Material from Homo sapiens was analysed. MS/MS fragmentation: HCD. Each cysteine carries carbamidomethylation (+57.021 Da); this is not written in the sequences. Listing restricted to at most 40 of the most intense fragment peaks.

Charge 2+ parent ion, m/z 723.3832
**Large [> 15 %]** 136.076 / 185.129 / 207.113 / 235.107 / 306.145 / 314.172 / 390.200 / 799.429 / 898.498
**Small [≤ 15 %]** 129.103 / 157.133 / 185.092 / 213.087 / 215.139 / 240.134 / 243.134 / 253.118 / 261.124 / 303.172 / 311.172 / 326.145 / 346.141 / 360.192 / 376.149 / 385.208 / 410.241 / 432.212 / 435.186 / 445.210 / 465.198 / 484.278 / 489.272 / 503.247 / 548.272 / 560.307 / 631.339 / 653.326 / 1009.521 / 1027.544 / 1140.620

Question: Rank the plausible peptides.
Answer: AYALEVPAAAVGGEK (99%)

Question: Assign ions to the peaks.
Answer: y1-H2O (129.103), immonium Y (136.076), int AL-CO (157.133), int AL (185.129), a2 (207.113), int LE-CO (215.139), b2 (235.107), int PAA (240.134), int LE (243.134), b3 (306.145), int PAAA (311.172), int ALE (314.172), y4 (390.200), int PAAAV (410.241), y5 (489.272), b5 (548.272), y6 (560.307), y7 (631.339), y9 (799.429), y10 (898.498), y11-H2O (1009.521), y11 (1027.544), y12 (1140.620)

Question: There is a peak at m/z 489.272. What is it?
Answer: m/z 489.272 is y5: the last 5 residues (VGGEK), charge 1+.

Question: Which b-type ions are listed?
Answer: b2, b3 and b5.

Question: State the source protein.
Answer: Lethal(2) giant larvae protein homolog 1 (LLGL1, Q15334), residues 754 to 768.